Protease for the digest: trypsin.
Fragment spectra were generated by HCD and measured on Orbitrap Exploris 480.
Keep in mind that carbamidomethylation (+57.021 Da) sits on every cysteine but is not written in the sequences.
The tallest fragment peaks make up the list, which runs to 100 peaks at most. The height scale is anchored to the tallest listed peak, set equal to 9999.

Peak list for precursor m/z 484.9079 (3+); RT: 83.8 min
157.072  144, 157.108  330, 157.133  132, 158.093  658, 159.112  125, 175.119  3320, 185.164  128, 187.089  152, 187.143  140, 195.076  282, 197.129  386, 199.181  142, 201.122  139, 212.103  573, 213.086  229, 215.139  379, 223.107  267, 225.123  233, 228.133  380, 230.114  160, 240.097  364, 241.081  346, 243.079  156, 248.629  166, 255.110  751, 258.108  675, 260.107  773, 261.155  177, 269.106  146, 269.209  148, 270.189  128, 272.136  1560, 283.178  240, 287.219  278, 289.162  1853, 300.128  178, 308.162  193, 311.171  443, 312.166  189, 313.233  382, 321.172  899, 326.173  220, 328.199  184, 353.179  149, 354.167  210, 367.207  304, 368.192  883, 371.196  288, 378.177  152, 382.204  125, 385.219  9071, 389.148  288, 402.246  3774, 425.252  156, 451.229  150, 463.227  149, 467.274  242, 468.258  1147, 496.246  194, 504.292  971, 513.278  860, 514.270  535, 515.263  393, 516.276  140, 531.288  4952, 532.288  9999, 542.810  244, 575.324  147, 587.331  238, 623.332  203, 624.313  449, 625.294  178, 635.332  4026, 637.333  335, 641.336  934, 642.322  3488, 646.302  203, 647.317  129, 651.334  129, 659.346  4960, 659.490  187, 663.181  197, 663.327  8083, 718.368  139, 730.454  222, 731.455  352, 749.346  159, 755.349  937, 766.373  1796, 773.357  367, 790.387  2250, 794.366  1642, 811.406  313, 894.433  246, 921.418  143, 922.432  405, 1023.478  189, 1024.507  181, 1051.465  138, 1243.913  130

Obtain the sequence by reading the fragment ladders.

For precursor m/z 484.9079 and charge 3+: neutral mass 1451.702 Da.

Reading the y ions from the C-terminus, with water plus a proton (19.018) as the start:
y1 175.119: +156.101 = R
y2 289.162: +114.043 = N
y3 402.246: +113.084 = L/I
y4 531.288: +129.042 = E
y5 659.346: +128.058 = Q
y6 790.387: +131.041 = M
The last y ion falls 662.32 short of MH+, which corresponds to a stretch of undetermined residues

Reading the b ions from the N-terminus, with a proton (1.007) as the start:
b2 270.189: +269.182 = a gap that could be L/I + R
b3 385.219: +115.030 = D
b4 532.288: +147.069 = F
b5 663.327: +131.039 = M
b6 794.366: +131.039 = M
b7 922.432: +128.066 = Q
b8 1051.465: +129.033 = E
MH+ less water exceeds the last b ion by 383.23, corresponding to a stretch of undetermined residues

So far the sequence reads <gap 269.182>DFMMQELNR, with masses in place of the unread parts. Each L may be isoleucine.

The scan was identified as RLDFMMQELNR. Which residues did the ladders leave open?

- RL: calculated 269.185, observed 269.182
The whole peptide comes to 1451.701 Da, against 1451.702 measured.

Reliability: 99%
Peak labels: y1+ +R 175.119, y2+ +N 289.162, y3+ +L 402.246, y4+ +E 531.288, y5+ +Q 659.346, y6+ +M 790.387, b2+ +RL 270.189, b3+ +D 385.219, b4+ +F 532.288, b5+ +M 663.327, b6+ +M 794.366, b7+ +Q 922.432, b8+ +E 1051.465, y1-H2O+ 157.108, y1-NH3+ 158.093, y2-NH3+ 272.136, y4-H2O+ 513.278, y5-H2O+ 641.336, y5-NH3+ 642.322, y5-H2O++ 321.172, y6-NH3+ 773.357, b3-H2O+ 367.207, b3-NH3+ 368.192, b4-NH3+ 515.263, b5-NH3+ 646.302, a4+ 504.292, a5+ 635.332, a6+ 766.373, a7+ 894.433, a8+ 1023.478, internal LN 228.133, internal QE-CO 230.114, internal QE-H2O 240.097, internal QE 258.108, internal MQ 260.107, internal MQE 389.148